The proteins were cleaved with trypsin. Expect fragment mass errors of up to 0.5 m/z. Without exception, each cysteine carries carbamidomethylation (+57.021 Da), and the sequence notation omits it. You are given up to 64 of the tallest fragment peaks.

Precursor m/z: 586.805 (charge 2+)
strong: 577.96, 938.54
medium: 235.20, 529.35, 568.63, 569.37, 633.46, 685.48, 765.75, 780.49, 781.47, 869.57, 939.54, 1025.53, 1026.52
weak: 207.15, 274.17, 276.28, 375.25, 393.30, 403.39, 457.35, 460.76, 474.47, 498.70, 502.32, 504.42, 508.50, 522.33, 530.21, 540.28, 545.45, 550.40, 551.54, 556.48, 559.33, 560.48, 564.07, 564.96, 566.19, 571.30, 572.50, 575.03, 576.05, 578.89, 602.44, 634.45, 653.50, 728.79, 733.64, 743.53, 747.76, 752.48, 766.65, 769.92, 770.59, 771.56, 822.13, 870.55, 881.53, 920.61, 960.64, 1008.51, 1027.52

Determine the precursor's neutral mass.
Using (m/z − 1.00728) × 2, the mass is 1171.595 Da.

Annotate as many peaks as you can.
502.32: y4, 633.46: y5 +M, 780.49: y6 +F, 881.53: y7 +T, 938.54: y8 +G, 1025.53: y9 +S, 235.20: b2 +FS, 393.30: b4 +GT, 540.28: b5 +F, 1026.52: b9, 274.17: b3-H2O, 375.25: b4-H2O, 522.33: b5-H2O, 207.15: a2, 577.96: precursor-H2O(2+), 634.45: y5+i, 781.47: y6+i, 939.54: y8+i, 1027.52: b9+i

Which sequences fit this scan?
* FSGTFMELIK [99%]

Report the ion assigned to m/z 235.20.
That's b2 at m/z 235.20, in other words the first 2 residues (FS), charge 1+.

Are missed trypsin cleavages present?
There are none.